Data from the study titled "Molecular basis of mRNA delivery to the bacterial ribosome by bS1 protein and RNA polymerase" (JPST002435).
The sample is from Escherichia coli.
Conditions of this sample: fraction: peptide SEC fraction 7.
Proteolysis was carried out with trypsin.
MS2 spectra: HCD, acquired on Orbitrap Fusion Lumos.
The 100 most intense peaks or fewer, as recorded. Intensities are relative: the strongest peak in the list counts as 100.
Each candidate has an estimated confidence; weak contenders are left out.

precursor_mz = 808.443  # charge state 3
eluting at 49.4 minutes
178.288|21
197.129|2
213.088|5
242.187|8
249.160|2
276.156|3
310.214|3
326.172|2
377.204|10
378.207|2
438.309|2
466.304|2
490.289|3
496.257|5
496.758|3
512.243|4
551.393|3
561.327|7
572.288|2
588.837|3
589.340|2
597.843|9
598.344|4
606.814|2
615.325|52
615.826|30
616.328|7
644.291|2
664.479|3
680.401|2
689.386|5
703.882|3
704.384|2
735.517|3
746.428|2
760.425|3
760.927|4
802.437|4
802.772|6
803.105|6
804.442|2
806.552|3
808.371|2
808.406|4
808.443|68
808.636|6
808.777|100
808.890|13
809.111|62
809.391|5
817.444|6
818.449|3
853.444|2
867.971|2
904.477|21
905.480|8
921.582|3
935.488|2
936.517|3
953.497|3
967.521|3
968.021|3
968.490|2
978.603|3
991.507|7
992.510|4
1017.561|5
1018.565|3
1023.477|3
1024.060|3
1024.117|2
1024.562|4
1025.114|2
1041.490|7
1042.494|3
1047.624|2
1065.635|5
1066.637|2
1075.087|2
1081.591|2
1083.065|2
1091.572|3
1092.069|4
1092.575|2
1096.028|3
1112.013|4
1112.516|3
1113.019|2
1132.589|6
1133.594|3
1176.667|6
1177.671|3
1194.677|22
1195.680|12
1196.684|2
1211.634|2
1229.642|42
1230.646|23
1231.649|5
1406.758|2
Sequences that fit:
1. IKPVILAADGSEPDLSQQALTEK: 0.99
PTMs: none
Formula: C106H179N27O37
Calculated mass: 2422.2955 Da
Backbone bonds with an ion: 19 of 22
From protein: Leucine--tRNA ligase (leuS, Q8XBN8)
Measured neutral mass: 2422.307 Da
Order taken from the database: I1-K2, P3-V4, E22-K23
Fragment ions: y_2 = 276.16, y_3 = 377.20, y_4 = 490.29, y_5 = 561.33, y_6 = 689.39, y_7 = 817.44, y_8 = 904.48, y_9 = 1017.56, y_10 = 1132.59, y_11 = 1229.64, y_11²⁺ = 615.33, y_21²⁺ = 1091.57, b_2 = 242.19, b_4 = 438.31, b_5 = 551.39, b_6 = 664.48, b_7 = 735.52, b_8 = 806.55, b_9 = 921.58, b_10 = 978.60, b_11 = 1065.64, b_12 = 1194.68, b_12²⁺ = 597.84, b_14 = 1406.76, b_14²⁺ = 703.88, b_15²⁺ = 760.43, b_17²⁺ = 867.97, b_19²⁺ = 967.52, b_20²⁺ = 1024.06, y_11-H2O = 1211.63, y_11-NH3²⁺ = 606.81, y_21-NH3²⁺ = 1083.07, b_11-H2O = 1047.62, b_12-H2O = 1176.67, b_12-H2O²⁺ = 588.84, precursor-H2O³⁺ = 802.44, precursor³⁺ = 808.44, int(PV) = 197.13, int(PD) = 213.09, int(PVI) = 310.21, int(PDL) = 326.17, y_3 isotope = 378.21, b_12-H2O²⁺ isotope = 589.34, b_12²⁺ isotope = 598.34, y_11²⁺ isotope = 615.83, y_11²⁺ 2nd isotope = 616.33, b_14²⁺ isotope = 704.38, b_15²⁺ isotope = 760.93, precursor-H2O³⁺ isotope = 802.77, precursor-H2O³⁺ 2nd isotope = 803.11, precursor³⁺ isotope = 808.78, precursor³⁺ 2nd isotope = 809.11, y_7 isotope = 818.45, y_8 isotope = 905.48, b_19²⁺ isotope = 968.02, y_9 isotope = 1018.57, b_20²⁺ isotope = 1024.56, b_11 isotope = 1066.64, y_21²⁺ isotope = 1092.07, y_21²⁺ 2nd isotope = 1092.58, y_10 isotope = 1133.59, b_12-H2O isotope = 1177.67, b_12 isotope = 1195.68, b_12 2nd isotope = 1196.68, y_11 isotope = 1230.65, y_11 2nd isotope = 1231.65